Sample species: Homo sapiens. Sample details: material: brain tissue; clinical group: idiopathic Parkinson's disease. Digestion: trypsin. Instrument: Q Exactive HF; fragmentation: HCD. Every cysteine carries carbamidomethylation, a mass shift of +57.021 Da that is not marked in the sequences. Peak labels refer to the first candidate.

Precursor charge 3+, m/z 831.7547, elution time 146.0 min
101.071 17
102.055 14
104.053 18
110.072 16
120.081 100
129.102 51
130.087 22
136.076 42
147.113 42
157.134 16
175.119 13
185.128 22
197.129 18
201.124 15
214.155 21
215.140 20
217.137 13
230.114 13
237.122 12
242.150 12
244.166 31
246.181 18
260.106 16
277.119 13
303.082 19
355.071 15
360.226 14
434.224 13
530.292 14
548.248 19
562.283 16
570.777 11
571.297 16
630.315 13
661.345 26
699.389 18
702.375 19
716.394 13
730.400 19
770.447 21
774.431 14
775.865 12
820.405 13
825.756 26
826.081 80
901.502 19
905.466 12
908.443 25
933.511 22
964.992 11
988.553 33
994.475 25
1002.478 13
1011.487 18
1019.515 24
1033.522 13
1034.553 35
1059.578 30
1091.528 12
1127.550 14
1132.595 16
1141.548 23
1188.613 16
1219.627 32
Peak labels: 147.113 = y1 | 246.181 = y2 | 360.226 = y3 | 702.375 = y6 | 901.502 = y8 | 988.553 = y9 | 1059.578 = y10 | 530.292 = y10++ | 1188.613 = y11 | 908.443 = y16++ | 964.992 = y17++ | 1033.522 = y18++ | 242.150 = b2 | 1011.487 = b9 | 129.102 = y1-H2O | 130.087 = y1-NH3 | 548.248 = b5-NH3 | 994.475 = b9-NH3 | 1141.548 = b10-NH3 | 570.777 = b10-H2O++ | 101.071 = a1 | 214.155 = a2 | 825.756 = precursor-H2O+++ | 826.081 = precursor-NH3+++ | 157.134 = int(LA-CO) | 185.128 = int(LA) | 230.114 = int(ASA) | 277.119 = int(FE) | 102.055 = imm(E) | 110.072 = imm(H) | 120.081 = imm(F)
Peptide call: QLADHLGFEFFEASAKDNINVK
Posterior probability: 99%
Formula: C113H169N29O35
Theoretical neutral mass: 2492.2336 Da
Explained intensity: 56%
Backbone bonds with an ion: 13 of 21
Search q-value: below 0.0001
Organism: Homo sapiens